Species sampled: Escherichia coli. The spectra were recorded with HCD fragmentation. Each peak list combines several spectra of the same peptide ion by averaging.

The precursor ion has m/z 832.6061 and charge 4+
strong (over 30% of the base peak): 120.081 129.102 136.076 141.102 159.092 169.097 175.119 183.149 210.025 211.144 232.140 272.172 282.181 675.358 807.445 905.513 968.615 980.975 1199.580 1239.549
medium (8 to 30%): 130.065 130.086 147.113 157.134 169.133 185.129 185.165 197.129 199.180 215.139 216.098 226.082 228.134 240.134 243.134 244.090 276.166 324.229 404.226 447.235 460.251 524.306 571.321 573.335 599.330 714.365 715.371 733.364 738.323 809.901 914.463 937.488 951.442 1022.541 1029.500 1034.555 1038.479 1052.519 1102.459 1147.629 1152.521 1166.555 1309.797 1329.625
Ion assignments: 147.113 = y1, 447.235 = y3, 733.364 = y6, 951.442 = y8, 1038.479 = y9, 1152.521 = y10, 1239.549 = y11, 129.102 = y1-H2O, 130.086 = y1-NH3, 715.371 = y6-H2O, 120.081 = immonium F, 136.076 = immonium Y, 159.092 = immonium W
Possible identities:
1. AGWC(cam)ADYN(deam)EPTSFLNTM(ox)LSNSSMNTAHYK 0.65
2. AGWC(cam)ADYNEPTSFLN(deam)TM(ox)LSNSSMNTAHYK 0.25
Too few site-determining ions to place the modification firmly.
Protein's organism: Escherichia coli